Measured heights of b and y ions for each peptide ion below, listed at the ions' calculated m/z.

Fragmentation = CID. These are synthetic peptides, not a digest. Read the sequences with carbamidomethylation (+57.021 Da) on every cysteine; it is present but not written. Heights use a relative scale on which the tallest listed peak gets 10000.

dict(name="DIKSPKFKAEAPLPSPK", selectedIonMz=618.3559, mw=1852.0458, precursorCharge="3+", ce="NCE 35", mass=np.array([229.12, 244.17, 319.70, 355.22, 357.21, 408.73, 428.25, 444.25, 455.26, 472.78, 508.30, 519.30, 541.30, 572.82, 592.84, 608.34, 638.39, 656.88, 669.39, 705.41, 709.42, 713.41, 748.93, 761.94, 805.45, 812.97, 816.46, 838.47, 853.98, 869.52, 909.50, 944.56, 1037.60, 1184.67]), height=np.array([137, 685, 274, 137, 411, 274, 1096, 1096, 137, 2329, 822, 685, 411, 1096, 959, 2467, 4796, 959, 274, 5615, 2329, 1096, 10000, 959, 6438, 6575, 411, 1781, 822, 137, 3151, 274, 274, 274]), annotation=["b2+", "y2+", "y6++", "y7++", "b3+", "b7++", "y4+", "b4+", "y9++", "b8++", "b9++", "y10++", "b5+", "b10++", "y11++", "b11++", "y6+", "y12++", "b6+", "y13++", "y7+", "b13++", "y14++", "b14++", "b15++", "y15++", "b7+", "y8+", "b16++", "y16++", "y9+", "b8+", "y10+", "y11+"])

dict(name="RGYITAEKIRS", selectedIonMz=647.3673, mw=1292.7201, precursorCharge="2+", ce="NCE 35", mass=np.array([262.15, 375.24, 402.73, 490.28, 503.33, 516.80, 540.81, 569.32, 591.32, 594.85, 632.37, 662.36, 703.41, 791.40, 804.46, 917.54, 919.50, 1032.58, 1080.60, 1137.63]), height=np.array([323, 323, 323, 484, 5645, 1451, 161, 484, 645, 10000, 806, 968, 645, 7583, 1613, 645, 1936, 1290, 806, 2097]), annotation=["y2+", "y3+", "y7++", "b4+", "y4+", "b9++", "y9++", "y10++", "b5+", "b10++", "y5+", "b6+", "y6+", "b7+", "y7+", "y8+", "b8+", "b9+", "y9+", "y10+"])

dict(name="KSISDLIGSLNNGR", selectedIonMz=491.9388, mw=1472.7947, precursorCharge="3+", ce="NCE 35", mass=np.array([173.60, 230.62, 232.14, 287.16, 322.68, 329.22, 330.67, 346.18, 359.19, 379.23, 407.74, 416.25, 451.25, 460.23, 472.27, 507.80, 531.28, 564.82, 573.31, 621.84, 629.84, 644.36, 660.34, 673.36, 717.36, 757.45, 814.47, 901.50, 1014.58]), height=np.array([200, 200, 600, 1000, 300, 300, 1300, 1200, 5601, 2900, 1600, 900, 2000, 10000, 200, 2500, 400, 1500, 1801, 600, 600, 5698, 1100, 200, 4299, 4700, 700, 1100, 100]), annotation=["y3++", "y4++", "y2+", "y5++", "b6++", "b3+", "y6++", "y3+", "y7++", "b7++", "b8++", "b4+", "b9++", "y4+", "y9++", "b10++", "b5+", "b11++", "y5+", "b12++", "y12++", "b6+", "y6+", "y13++", "y7+", "b7+", "b8+", "b9+", "b10+"])

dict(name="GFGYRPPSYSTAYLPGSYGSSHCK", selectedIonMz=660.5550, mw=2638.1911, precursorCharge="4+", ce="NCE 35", mass=np.array([205.10, 513.25, 540.23, 556.76, 596.77, 642.80, 678.34, 686.98, 713.82, 739.01, 764.35, 780.88, 793.37, 807.86, 812.37, 889.40, 1079.46]), height=np.array([100, 200, 700, 300, 200, 500, 900, 100, 700, 400, 400, 100, 600, 200, 10000, 100, 100]), annotation=["b2+", "b9++", "y10++", "b10++", "y11++", "b12++", "b6+", "y19+++", "y13++", "y20+++", "y14++", "b14++", "y21+++", "y15++", "y22+++", "y16++", "y10+"])

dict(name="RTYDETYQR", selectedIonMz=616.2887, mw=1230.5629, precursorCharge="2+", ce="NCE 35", mass=np.array([175.12, 268.63, 303.18, 421.22, 465.20, 466.24, 536.25, 538.24, 567.29, 665.29, 696.33, 766.34, 811.36, 929.40, 974.42, 1057.46, 1075.47]), height=np.array([100, 200, 100, 300, 100, 300, 10000, 100, 2600, 1700, 9399, 1100, 400, 1100, 600, 1899, 1500]), annotation=["y1+", "b4++", "y2+", "b3+", "b7++", "y3+", "b4+", "y8++", "y4+", "b5+", "y5+", "b6+", "y6+", "b7+", "y7+", "b8+", "y8+"])

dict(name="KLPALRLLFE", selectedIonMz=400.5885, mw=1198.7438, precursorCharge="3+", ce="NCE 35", mass=np.array([148.06, 295.13, 340.23, 453.32, 526.85]), height=np.array([800, 2300, 400, 10000, 4600]), annotation=["y1+", "y2+", "b6++", "b8++", "b9++"])

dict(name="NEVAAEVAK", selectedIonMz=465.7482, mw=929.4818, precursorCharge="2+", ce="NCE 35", mass=np.array([218.15, 244.09, 317.22, 343.16, 344.21, 408.73, 414.20, 446.26, 485.24, 517.30, 588.34, 687.40, 713.35, 784.38]), height=np.array([200, 4900, 200, 4500, 800, 200, 900, 600, 100, 1600, 8398, 10000, 100, 200]), annotation=["y2+", "b2+", "y3+", "b3+", "y7++", "y8++", "b4+", "y4+", "b5+", "y5+", "y6+", "y7+", "b7+", "b8+"])

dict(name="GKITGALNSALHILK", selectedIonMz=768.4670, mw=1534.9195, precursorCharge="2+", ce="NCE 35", mass=np.array([260.20, 299.21, 321.20, 373.28, 378.22, 391.25, 400.26, 421.74, 457.28, 504.81, 510.34, 513.80, 528.31, 540.33, 568.84, 582.33, 619.37, 623.42, 638.87, 641.40, 675.91, 694.46, 695.41, 739.96, 755.44, 781.49, 842.47, 895.54, 913.51, 1008.62, 1026.59, 1079.66, 1136.68, 1163.65, 1237.73, 1276.74, 1350.81, 1389.82]), height=np.array([900, 1400, 200, 1100, 200, 100, 1200, 400, 1000, 100, 3301, 300, 2200, 700, 1100, 3201, 2400, 3401, 5801, 3201, 6001, 2500, 10000, 5400, 2800, 2200, 800, 5898, 1300, 5200, 3000, 2200, 5898, 2000, 7598, 3101, 900, 1700]), annotation=["y2+", "b3+", "b7++", "y3+", "b8++", "y7++", "b4+", "b9++", "b5+", "y9++", "y4+", "b11++", "b6+", "y10++", "y11++", "b12++", "y12++", "y5+", "b13++", "b7+", "y13++", "y6+", "b14++", "y14++", "b8+", "y7+", "b9+", "y8+", "b10+", "y9+", "b11+", "y10+", "y11+", "b12+", "y12+", "b13+", "y13+", "b14+"])

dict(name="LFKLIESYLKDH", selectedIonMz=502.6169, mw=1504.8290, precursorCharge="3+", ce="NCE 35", mass=np.array([156.08, 256.64, 261.16, 271.10, 338.18, 372.74, 381.69, 389.25, 399.20, 416.25, 446.21, 497.78, 512.28, 554.33, 559.30, 615.42, 623.35, 675.35, 696.88, 744.47, 762.38, 831.50, 891.42, 994.56, 1004.50]), height=np.array([700, 200, 1100, 700, 500, 600, 3101, 500, 1000, 1500, 700, 200, 1600, 300, 2400, 800, 10000, 1000, 2800, 1100, 1200, 300, 300, 200, 200]), annotation=["y1+", "y4++", "b2+", "y2+", "y5++", "b6++", "y6++", "b3+", "y3+", "b7++", "y7++", "b8++", "y4+", "b9++", "y9++", "b5+", "y10++", "y5+", "y11++", "b6+", "y6+", "b7+", "y7+", "b8+", "y8+"])

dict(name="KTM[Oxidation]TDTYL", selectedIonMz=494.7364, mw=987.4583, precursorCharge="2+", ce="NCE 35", mass=np.array([295.17, 377.19, 396.21, 429.19, 478.23, 511.24, 593.26, 612.29, 694.31, 759.32, 857.37]), height=np.array([1400, 500, 300, 1600, 400, 200, 500, 400, 2100, 100, 10000]), annotation=["y2+", "b3+", "y3+", "b7++", "b4+", "y4+", "b5+", "y5+", "b6+", "y6+", "b7+"])

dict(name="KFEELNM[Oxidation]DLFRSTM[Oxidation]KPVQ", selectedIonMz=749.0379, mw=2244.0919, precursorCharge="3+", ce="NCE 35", mass=np.array([276.17, 343.20, 454.71, 471.29, 611.83, 618.33, 647.34, 669.35, 719.38, 720.35, 799.89, 806.41, 814.39, 856.43, 887.91, 920.95, 951.96, 985.47, 1000.48, 1023.45, 1050.02, 1059.01]), height=np.array([312, 938, 625, 312, 3125, 312, 625, 312, 625, 1875, 1250, 312, 625, 2812, 3438, 3125, 5000, 4688, 625, 1562, 2500, 10000]), annotation=["b2+", "y3+", "b7++", "y4+", "y10++", "y5+", "b5+", "y11++", "y6+", "b11++", "y13++", "y7+", "b13++", "y14++", "b14++", "y15++", "b15++", "y16++", "b16++", "b8+", "b17++", "y17++"])

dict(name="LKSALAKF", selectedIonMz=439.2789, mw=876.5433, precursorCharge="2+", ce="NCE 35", mass=np.array([166.09, 200.63, 242.19, 294.18, 329.22, 356.74, 365.22, 382.74, 400.26, 478.30, 513.34, 549.34, 584.38, 636.37, 712.47, 764.47]), height=np.array([1801, 200, 2800, 800, 400, 1500, 2000, 1899, 300, 500, 600, 1000, 1700, 10000, 2000, 300]), annotation=["y1+", "b4++", "b2+", "y2+", "b3+", "b7++", "y3+", "y7++", "b4+", "y4+", "b5+", "y5+", "b6+", "y6+", "b7+", "y7+"])

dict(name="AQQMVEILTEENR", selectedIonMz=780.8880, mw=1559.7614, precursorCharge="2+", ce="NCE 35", mass=np.array([289.16, 328.16, 418.20, 459.20, 547.25, 558.27, 648.29, 681.34, 687.31, 745.37, 761.38, 800.40, 874.46, 913.48, 1003.51, 1014.53, 1102.57, 1143.57, 1233.61, 1272.61, 1361.67, 1386.66]), height=np.array([900, 1000, 2200, 1100, 4700, 2800, 10000, 3101, 2200, 200, 6699, 3501, 4199, 6401, 8501, 2900, 3601, 1000, 2100, 1000, 1801, 300]), annotation=["y2+", "b3+", "y3+", "b4+", "y4+", "b5+", "y5+", "y11++", "b6+", "y12++", "y6+", "b7+", "y7+", "b8+", "y8+", "b9+", "y9+", "b10+", "y10+", "b11+", "y11+", "b12+"])

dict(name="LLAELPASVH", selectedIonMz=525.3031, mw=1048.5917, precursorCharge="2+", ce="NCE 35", mass=np.array([227.18, 255.64, 298.21, 342.18, 412.22, 413.21, 427.26, 468.76, 510.27, 540.34, 623.35, 637.39, 708.43, 752.39, 823.43, 894.53, 936.51]), height=np.array([3401, 200, 2200, 200, 900, 400, 2400, 700, 8301, 3401, 2600, 200, 300, 3601, 10000, 200, 200]), annotation=["b2+", "y5++", "b3+", "y3+", "y8++", "y4+", "b4+", "y9++", "y5+", "b5+", "y6+", "b6+", "b7+", "y7+", "y8+", "b9+", "y9+"])